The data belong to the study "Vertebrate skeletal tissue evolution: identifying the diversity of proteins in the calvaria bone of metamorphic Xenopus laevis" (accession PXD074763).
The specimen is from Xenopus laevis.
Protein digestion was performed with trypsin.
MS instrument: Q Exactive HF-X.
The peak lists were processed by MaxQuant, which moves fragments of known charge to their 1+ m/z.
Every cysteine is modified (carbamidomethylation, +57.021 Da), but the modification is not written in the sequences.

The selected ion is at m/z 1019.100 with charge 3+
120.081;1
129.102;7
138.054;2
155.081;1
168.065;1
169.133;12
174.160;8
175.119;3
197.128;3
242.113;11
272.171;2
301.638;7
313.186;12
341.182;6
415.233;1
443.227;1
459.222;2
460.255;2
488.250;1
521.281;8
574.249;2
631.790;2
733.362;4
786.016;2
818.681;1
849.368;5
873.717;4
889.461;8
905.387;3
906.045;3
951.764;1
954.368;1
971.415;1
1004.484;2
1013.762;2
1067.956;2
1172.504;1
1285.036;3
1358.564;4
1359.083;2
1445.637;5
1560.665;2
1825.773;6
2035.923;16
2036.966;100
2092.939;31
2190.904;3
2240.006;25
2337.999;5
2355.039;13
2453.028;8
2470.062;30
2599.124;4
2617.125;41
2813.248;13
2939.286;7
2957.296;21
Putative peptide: SGPVFDDFGPIQHDNS[Phospho]EEDRPDFQAR
Chance of being right: 0.98
Modified residues: phosphorylation on S16 | Elemental formula: C128H184N37O49P | Bond coverage: 12 of 25 | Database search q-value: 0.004 | Neutral mass: 3054.278 Da
Assigned peaks: 2617.125 [y22-H3PO4] | 2092.939 [y18-H3PO4] | 2470.062 [y21-H3PO4] | 2240.006 [y19-H3PO4] | 2035.923 [y17-H3PO4] | 2355.039 [y20-H3PO4] | 2813.248 [y24-H3PO4] | 313.186 [a4] | 169.133 [PV-CO internal] | 242.113 [b3] | 521.281 [y4] | 889.461 [y7] | 2453.028 [y20] | 341.182 [b4] | 1825.773 [y15-H3PO4] | 1445.637 [y12-H3PO4] | 849.368 [y14-H3PO4++] | 2337.999 [y19] | 733.362 [y6] | 197.128 [PV internal] | 2190.904 [y18] | 175.119 [y1] | 459.222 [PVFD internal] | 574.249 [PVFDD internal] | 631.790 [y10++] | 1004.484 [y8] | 460.255 [a5] | 1560.665 [y13-H3PO4] | 488.250 [b5] | 120.081 [immonium F] | 155.081 [GP internal] | 415.233 [FGPI internal]